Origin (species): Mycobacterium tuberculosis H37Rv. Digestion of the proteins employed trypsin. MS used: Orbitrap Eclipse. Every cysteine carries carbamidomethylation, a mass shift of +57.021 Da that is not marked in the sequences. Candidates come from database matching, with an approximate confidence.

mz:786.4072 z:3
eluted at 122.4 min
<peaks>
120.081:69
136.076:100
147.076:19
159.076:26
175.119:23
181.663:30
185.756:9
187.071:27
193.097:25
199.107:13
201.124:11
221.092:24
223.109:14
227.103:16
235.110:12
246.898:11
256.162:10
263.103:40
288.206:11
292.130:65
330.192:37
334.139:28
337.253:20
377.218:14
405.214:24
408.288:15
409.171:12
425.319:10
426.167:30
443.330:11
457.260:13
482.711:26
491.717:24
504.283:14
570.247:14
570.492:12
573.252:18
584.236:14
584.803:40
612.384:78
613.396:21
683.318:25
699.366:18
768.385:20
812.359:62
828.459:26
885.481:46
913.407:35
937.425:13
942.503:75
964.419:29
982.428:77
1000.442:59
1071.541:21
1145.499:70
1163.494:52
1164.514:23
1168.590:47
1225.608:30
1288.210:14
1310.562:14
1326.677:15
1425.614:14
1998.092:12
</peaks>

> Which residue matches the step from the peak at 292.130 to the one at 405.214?
It works out to 113.084, which fits leucine or isoleucine (L/I) (residue mass 113.084).

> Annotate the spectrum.
136.076 -> Y immonium, 612.384 -> y5, 942.503 -> y9, 292.130 -> b3, 1168.590 -> y11, 885.481 -> y8, 584.803 -> y11^2+, 1225.608 -> y12, 828.459 -> y7, 193.097 -> a2, 405.214 -> b4, 221.092 -> b2, 175.119 -> y1, 1071.541 -> y10, 1326.677 -> y13, 377.218 -> a4, 504.283 -> b5, 288.206 -> y2

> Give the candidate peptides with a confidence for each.
GYAIVQTVAQTGPEGGSEPQVLR 99%
Probably mixed in: AVHDM(ox)LETSYFDAG (2+, m/z 786.34): 147.076 -> y2, 409.171 -> y4, 683.318 -> b6, 812.359 -> b7, 913.407 -> b8, 1000.442 -> b9